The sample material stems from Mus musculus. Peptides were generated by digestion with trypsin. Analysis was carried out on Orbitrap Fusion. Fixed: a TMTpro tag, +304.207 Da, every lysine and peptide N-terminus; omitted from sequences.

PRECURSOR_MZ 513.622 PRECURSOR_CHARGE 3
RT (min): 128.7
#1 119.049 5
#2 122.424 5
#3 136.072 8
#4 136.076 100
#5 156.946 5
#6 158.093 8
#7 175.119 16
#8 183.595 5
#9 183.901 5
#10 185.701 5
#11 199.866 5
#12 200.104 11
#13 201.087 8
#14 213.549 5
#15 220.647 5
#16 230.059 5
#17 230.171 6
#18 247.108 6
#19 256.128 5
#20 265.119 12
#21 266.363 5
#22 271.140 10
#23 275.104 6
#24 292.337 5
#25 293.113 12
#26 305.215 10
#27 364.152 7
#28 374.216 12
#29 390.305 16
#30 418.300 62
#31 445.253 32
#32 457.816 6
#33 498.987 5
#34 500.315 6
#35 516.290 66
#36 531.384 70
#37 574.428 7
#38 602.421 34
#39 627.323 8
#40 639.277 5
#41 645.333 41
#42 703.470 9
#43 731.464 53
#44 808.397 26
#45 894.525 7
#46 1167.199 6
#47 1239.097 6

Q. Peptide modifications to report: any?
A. No reportable modification.

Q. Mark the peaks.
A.
y1: 175.119
y3: 374.216
y4: 445.253
y5: 516.290
y6: 645.333
y7: 808.397
b1: 418.300
b2: 531.384
b3: 602.421
b4: 731.464
b5: 894.525
y1-17: 158.093
y6-18: 627.323
a1: 390.305
a3: 574.428
a4: 703.470
int AQ: 200.104
int AE: 201.087
int EY-28: 265.119
int AAQ: 271.140
int EY-18: 275.104
int EY: 293.113
int AEY: 364.152
Imm-Y: 136.076
whole tag: 305.215

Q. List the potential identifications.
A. LLAEYEAAQAR (confident, 99%)

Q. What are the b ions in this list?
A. b1, b2, b3, b4 and b5.

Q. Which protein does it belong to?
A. C2 calcium-dependent domain-containing protein 4C (C2cd4c, Q5HZI2), residues 309 to 319.

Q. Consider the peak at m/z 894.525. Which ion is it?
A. m/z 894.525 is identified as b5, representing the first 5 residues (LLAEY), charge 1+.